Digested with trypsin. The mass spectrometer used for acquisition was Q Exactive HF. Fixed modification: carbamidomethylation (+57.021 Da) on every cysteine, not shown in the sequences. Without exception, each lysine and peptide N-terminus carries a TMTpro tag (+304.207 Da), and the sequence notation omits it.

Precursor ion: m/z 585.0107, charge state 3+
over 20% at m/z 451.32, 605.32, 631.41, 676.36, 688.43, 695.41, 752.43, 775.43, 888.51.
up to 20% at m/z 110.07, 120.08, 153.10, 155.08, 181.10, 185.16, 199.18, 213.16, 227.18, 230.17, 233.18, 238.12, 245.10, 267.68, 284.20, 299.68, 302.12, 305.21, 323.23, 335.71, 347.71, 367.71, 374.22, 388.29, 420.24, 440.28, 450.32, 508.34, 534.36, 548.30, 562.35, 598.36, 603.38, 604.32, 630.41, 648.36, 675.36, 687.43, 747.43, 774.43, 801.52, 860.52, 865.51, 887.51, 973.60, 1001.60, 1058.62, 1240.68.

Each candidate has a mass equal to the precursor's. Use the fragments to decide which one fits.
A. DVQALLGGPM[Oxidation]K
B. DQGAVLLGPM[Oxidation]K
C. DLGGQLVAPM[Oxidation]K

B, sequence DQGAVLLGPM[Oxidation]K.

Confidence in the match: high
Explained peaks:
m/z 155.08: int(GP)
m/z 185.16: int(VL-CO)
m/z 199.18: int(LL-CO)
m/z 213.16: int(VL)
m/z 227.18: int(LL)
m/z 245.10: int(PM[Oxidation])
m/z 267.68: y2-CH4SO^2
m/z 284.20: int(AVL)
m/z 299.68: y2^2
m/z 302.12: int(GPM[Oxidation])
m/z 305.21: whole tag
m/z 420.24: b1
m/z 451.32: y1
m/z 534.36: y2-CH4SO
m/z 548.30: b2
m/z 598.36: y2
m/z 605.32: b3
m/z 631.41: y3-CH4SO
m/z 648.36: a4
m/z 676.36: b4
m/z 688.43: y4-CH4SO
m/z 695.41: y3
m/z 747.43: a5
m/z 752.43: y4
m/z 775.43: b5
m/z 801.52: y5-CH4SO
m/z 860.52: a6
m/z 865.51: y5
m/z 888.51: b6
m/z 973.60: a7
m/z 1001.60: b7
m/z 1058.62: b8